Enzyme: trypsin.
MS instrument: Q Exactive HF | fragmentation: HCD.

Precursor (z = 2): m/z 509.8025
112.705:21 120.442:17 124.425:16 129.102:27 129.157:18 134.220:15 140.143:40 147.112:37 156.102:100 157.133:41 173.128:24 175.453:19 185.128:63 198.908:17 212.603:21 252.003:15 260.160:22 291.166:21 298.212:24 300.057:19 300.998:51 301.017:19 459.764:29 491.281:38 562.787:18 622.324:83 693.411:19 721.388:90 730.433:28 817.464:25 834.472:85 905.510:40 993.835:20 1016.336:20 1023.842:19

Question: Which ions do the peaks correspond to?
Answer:
* 147.112 = y1 +K
* 291.166 = y3 +SG
* 491.281 = y4 +K(lac)
* 622.324 = y5 +M
* 721.388 = y6 +V
* 834.472 = y7 +L
* 905.510 = y8 +A
* 185.128 = b2 +LA
* 298.212 = b3 +L
* 129.102 = y1-H2O
* 157.133 = a2

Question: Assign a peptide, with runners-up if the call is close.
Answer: {"LALVMK(lac)SGK": "90%"}

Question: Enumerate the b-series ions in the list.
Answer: b2 and b3.

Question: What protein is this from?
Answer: Large ribosomal subunit protein eL30 (LOC113216773, A0A6J1TFW8, Frankliniella occidentalis), residues 18 to 26 (not unique: other genes encoding it, 1).